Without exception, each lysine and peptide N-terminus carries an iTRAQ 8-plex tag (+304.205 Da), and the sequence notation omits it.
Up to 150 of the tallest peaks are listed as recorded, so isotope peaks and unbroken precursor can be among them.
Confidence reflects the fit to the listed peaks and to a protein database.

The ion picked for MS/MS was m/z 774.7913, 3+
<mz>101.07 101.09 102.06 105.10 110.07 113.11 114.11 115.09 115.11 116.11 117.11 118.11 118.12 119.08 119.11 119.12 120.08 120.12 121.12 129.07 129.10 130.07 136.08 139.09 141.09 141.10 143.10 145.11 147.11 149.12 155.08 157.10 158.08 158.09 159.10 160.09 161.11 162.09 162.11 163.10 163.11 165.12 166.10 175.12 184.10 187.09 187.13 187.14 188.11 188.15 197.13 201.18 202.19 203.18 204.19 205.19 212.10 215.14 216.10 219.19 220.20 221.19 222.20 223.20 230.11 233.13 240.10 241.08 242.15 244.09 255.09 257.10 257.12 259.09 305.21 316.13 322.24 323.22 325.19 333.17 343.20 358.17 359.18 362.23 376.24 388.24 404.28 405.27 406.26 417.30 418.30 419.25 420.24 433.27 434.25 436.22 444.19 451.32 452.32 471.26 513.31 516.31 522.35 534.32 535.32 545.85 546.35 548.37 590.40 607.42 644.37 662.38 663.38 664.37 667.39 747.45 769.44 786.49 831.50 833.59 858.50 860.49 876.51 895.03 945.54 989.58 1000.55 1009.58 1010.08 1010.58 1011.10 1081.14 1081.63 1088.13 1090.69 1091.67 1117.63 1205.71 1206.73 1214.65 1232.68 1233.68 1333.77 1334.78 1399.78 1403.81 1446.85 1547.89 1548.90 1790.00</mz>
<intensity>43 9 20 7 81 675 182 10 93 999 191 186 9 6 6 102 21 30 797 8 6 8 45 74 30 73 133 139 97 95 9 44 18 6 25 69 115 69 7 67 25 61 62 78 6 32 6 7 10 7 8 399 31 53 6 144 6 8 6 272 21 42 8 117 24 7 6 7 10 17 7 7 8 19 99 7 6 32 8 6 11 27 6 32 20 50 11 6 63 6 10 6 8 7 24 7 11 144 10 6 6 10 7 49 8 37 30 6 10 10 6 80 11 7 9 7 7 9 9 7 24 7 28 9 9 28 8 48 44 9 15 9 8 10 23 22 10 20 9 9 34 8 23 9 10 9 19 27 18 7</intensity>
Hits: {"TQQITLQDQEIIRK": "99%"}
PTMs: only the fixed ones
Molecular formula: C87[13C]14H176N28[15N]2O31
Theoretical neutral mass: 2321.3528 Da
Precursor error: -0.3 ppm
Matched intensity: 55%
Cleavages seen: 11 of 13
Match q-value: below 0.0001
Neutral mass: 2321.352 Da
Order not fixed by the main ion series: Q9-E10
Matched peaks: imm Q (101.07), imm E (102.06), reporter ion (113.11), reporter ion (114.11), reporter ion (115.11), reporter ion (116.11), reporter ion (117.11), reporter ion (118.11), reporter ion (118.12), reporter ion (119.11), reporter ion (119.12), reporter ion (120.12), reporter ion (121.12), intact tag (305.21), b_1 (406.26), y_4^2+ (417.30), y_1 (451.32), y_1 iso1 (452.32), b_2-18 (516.31), b_2 (534.32), b_2 iso1 (535.32), y_6^2+ (545.85), y_6^2+ iso1 (546.35), y_2-17 (590.40), y_2 (607.42), b_3-18 (644.37), b_3 (662.38), b_3 iso1 (663.38), y_8^2+ (667.39), y_4 (833.59), b_5-18 (858.50), b_5 (876.51), y_12^2+ (895.03), b_6 (989.58), y_6 (1090.69), b_7 (1117.63), y_7 (1205.71), b_8-18 (1214.65), b_8 (1232.68), b_8 iso1 (1233.68), y_8 (1333.77), y_9 (1446.85), y_10 (1547.89), y_10 iso1 (1548.90)

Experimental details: Organism: Acanthochromis polyacanthus. Conditions of this sample: material: whole brain; time: juvenile, 5 weeks old; extract: protein, tryptic peptides, SCX fractionated; mixed channels: control and elevated CO2 (short-term, long-term, inter-generational) for sensitive and tolerant parental phenotypes. Digestion of the proteins employed trypsin. Which instrument? Q Exactive HF.